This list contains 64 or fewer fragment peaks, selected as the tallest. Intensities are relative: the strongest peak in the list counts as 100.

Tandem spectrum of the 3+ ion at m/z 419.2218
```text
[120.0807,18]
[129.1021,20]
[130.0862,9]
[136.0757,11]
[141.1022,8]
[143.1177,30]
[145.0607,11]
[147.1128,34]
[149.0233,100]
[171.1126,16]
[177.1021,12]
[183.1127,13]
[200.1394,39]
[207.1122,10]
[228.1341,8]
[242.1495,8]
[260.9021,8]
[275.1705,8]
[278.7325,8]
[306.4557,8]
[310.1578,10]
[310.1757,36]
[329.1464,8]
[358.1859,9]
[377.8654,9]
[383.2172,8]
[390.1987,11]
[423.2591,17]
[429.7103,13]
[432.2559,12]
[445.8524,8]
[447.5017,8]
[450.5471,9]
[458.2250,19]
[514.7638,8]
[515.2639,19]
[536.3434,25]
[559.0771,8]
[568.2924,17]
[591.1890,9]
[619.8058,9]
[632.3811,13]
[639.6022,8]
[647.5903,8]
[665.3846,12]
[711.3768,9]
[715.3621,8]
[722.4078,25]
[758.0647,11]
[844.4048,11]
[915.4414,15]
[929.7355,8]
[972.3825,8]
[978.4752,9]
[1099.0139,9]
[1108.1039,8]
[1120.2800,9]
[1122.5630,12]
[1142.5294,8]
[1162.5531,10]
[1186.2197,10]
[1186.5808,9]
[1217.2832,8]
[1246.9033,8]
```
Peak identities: [(383.2172, "y3"), (568.2924, "y5"), (715.3621, "y6"), (358.1859, "y6++"), (844.4048, "y7"), (915.4414, "y8"), (458.2250, "y8++"), (171.1126, "b2"), (242.1495, "b3"), (143.1177, "a2"), (120.0807, "immonium F")]
What it could be:
1. LGAVAEFNAAHR: 99%
Mods: none
Mass error: -2.7 ppm
Matched intensity: 18%
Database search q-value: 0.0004
Protein match: xanthine dehydrogenase (CHLRE_12g545101v5, A0A2K3D6K5)
Species: Chlamydomonas reinhardtii
Observed mass: 1254.644 Da
Stretches of unproven order: L1-G2, N8-A9, A10-R12

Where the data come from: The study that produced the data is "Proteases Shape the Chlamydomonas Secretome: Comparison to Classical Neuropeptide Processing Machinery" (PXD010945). Sample origin: Chlamydomonas reinhardtii. Soluble mating secretome separated by SDS-PAGE, gel slices in-gel digested with trypsin; nanoUPLC C18 reversed-phase, 3-35% acetonitrile gradient, Orbitrap Fusion DDA; Mascot search. Conditions of this sample: material: soluble secretome of mating gametes; extract: SDS-PAGE gel slice, tryptic digest. Protein digestion was performed with trypsin. Spectrometer: Orbitrap Fusion.